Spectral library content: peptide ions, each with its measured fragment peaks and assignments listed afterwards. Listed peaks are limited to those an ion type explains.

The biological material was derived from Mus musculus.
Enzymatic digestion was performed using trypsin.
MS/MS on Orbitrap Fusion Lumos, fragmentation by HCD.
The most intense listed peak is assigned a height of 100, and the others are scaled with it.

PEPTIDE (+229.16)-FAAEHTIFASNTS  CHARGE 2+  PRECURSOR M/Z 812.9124
[120.081,5] F immonium
[187.144,3] int TI-CO
[189.087,3] y2-H2O+
[191.118,2] int FA-CO
[202.082,2] int SN
[207.097,2] y2+
[215.139,3] int TI
[216.098,4] int NT
[219.113,3] int FA
[221.103,4] int HT-H2O
[230.170,7] whole tag
[239.114,3] int HT
[303.130,4] y3-H2O+
[304.114,4] y3-NH3+
[377.239,5] b1+
[390.162,2] y4-H2O+
[434.730,92] b6-H2O++
[443.735,87] b6++
[448.276,11] b2+
[491.272,20] b7-H2O++
[491.318,2] a3+
[500.277,13] b7++
[519.313,19] b3+
[564.807,4] b8-H2O++
[573.812,9] b8++
[609.330,3] b9++
[620.361,12] a4+
[643.841,2] b10-H2O++
[648.356,100] b4+
[757.420,11] a5+
[785.415,25] b5+
[858.468,6] a6+
[868.452,12] b6-H2O+
[886.463,20] b6+
[971.552,3] a7+
[981.536,5] b7-H2O+
[999.547,6] b7+
[1146.616,5] b8+
Confidence in the match: 99%

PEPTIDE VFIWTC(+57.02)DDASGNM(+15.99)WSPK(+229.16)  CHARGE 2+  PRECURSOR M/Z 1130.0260
[120.081,14] F immonium
[133.043,2] C(cam) immonium
[159.092,19] W immonium
[219.149,27] a2+
[230.170,16] whole tag
[233.165,3] int FI-CO
[247.144,40] b2+
[259.104,2] int SGN
[260.139,2] int WT-CO
[261.161,2] int FI
[262.086,4] int TC(+57.02)
[270.124,5] int WT-H2O
[272.176,3] int IW-CO
[276.065,3] int C(+57.02)D
[288.135,3] int WT
[300.171,5] int IW
[360.229,5] b3+
[376.276,24] y1+
[377.113,3] int TC(+57.02)D
[391.092,8] int C(+57.02)DD
[401.218,2] int IWT
[447.241,2] int FIW
[462.128,2] int C(+57.02)DDA
[473.329,100] y2+
[492.141,3] int TC(+57.02)DD
[542.349,5] y3-H2O+
[546.308,3] b4+
[560.361,29] y3+
[746.440,13] y4+
[829.477,8] y5-CH4SO+
[893.474,2] y5+
[894.478,2] y5+ iso1
[943.519,4] y6-CH4SO+
[944.521,4] y6-CH4SO+ iso1
[1000.540,9] y7-CH4SO+
[1064.537,3] y7+
[1065.541,3] y7+ iso1
[1087.572,10] y8-CH4SO+
[1151.570,3] y8+
[1158.609,5] y9-CH4SO+
[1273.637,3] y10-CH4SO+
[1274.639,4] y10-CH4SO+ iso1
[1388.667,3] y11-CH4SO+
[1548.691,3] y12-CH4SO+
[1549.697,5] y12-CH4SO+ iso1
[1649.738,4] y13-CH4SO+
Confidence in the match: 99%

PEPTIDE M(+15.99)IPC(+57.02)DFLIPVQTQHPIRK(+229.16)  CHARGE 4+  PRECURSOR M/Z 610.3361
[120.081,16] F immonium
[197.128,4] b2-CH4SO+
[230.170,16] whole tag
[233.132,18] a2+
[258.091,7] int PC(+57.02)
[325.187,7] int PVQ
[371.760,5] y4++
[373.118,33] int PC(+57.02)D
[376.276,20] y1+
[423.133,6] int C(+57.02)DF
[440.290,7] y5++
[520.186,15] int PC(+57.02)DF
[554.843,10] y7++
[618.872,32] y8++
[633.270,11] int PC(+57.02)DFL
[668.406,22] y9++
[707.927,4] y10-H2O++
[708.420,10] y10-NH3++
[716.307,6] b6-CH4SO+
[716.933,100] y10++
[725.487,12] y4-NH3+
[742.513,11] y4+
[752.309,3] a6+
[773.474,6] y11++
[780.304,18] b6+
[862.548,3] y5-NH3+
[879.572,5] y5+
[893.389,6] b7+
[1007.634,3] y6+
[1108.677,5] y7+
[1236.737,4] y8+
[1432.855,5] y10+
Confidence in the match: 95%
Other candidates: MIP(+15.99)C(+57.02)DFLIPVQTQHPIRK(+229.16), probability 5%

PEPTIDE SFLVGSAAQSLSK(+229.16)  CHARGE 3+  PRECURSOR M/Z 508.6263
[120.081,11] F immonium
[143.082,2] int AA
[157.097,1] int VG
[159.077,2] int SA
[173.128,7] int SL-CO
[185.165,7] int LV-CO
[198.087,15] int QS-H2O
[200.103,4] int AQ
[201.124,2] int SL
[207.113,71] a2+
[213.160,3] int LV
[216.098,6] int QS
[226.119,3] int VGS-H2O
[230.113,1] int SAA
[230.170,12] whole tag
[235.108,38] b2+
[244.129,2] int VGS
[269.125,3] int AQS-H2O
[270.181,1] int LVG
[287.135,9] int AQS
[330.182,2] b3-H2O+
[348.192,13] b3+
[376.276,26] y1+
[387.240,3] y5-H2O++
[445.297,2] y2-H2O+
[447.260,1] b4+
[463.308,100] y2+
[558.381,2] y3-H2O+
[576.392,21] y3+
[644.341,2] b7-H2O+
[645.413,4] y4-H2O+
[663.423,33] y4+
[773.471,4] y5-H2O+
[774.461,6] y5-NH3+
[791.482,6] y5+
[844.508,2] y6-H2O+
[845.507,2] y6-H2O+ iso1
[862.518,3] y6+
Confidence in the match: 99%

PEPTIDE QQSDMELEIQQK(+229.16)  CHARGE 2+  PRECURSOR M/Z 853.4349
[215.139,8] int EL-CO
[225.124,7] int EL-H2O
[230.170,77] whole tag
[239.114,29] b2-H2O+
[240.098,85] b2-NH3+
[243.134,12] int EL
[257.125,21] b2+
[261.091,16] int ME
[326.147,9] b3-H2O+
[327.130,14] b3-NH3+
[376.276,100] y1+
[441.173,32] b4-H2O+
[442.157,87] b4-NH3+
[463.150,17] int SDME
[487.308,13] y2-NH3+
[504.335,65] y2+
[572.215,8] b5-H2O+
[573.198,15] b5-NH3+
[614.384,12] y3-H2O+
[615.367,36] y3-NH3+
[632.393,90] y3+
[701.256,17] b6-H2O+
[702.241,12] b6-NH3+
[728.451,8] y4-NH3+
[745.478,74] y4+
[844.431,10] prec-H2O++
[856.509,14] y5-H2O+
[874.520,71] y5+
[943.382,10] b8-H2O+
[987.604,53] y6+
[1098.639,11] y7-H2O+
[1116.646,30] y7+
[1247.685,19] y8+
[1362.713,8] y9+
[1449.745,28] y10+
Confidence in the match: 99%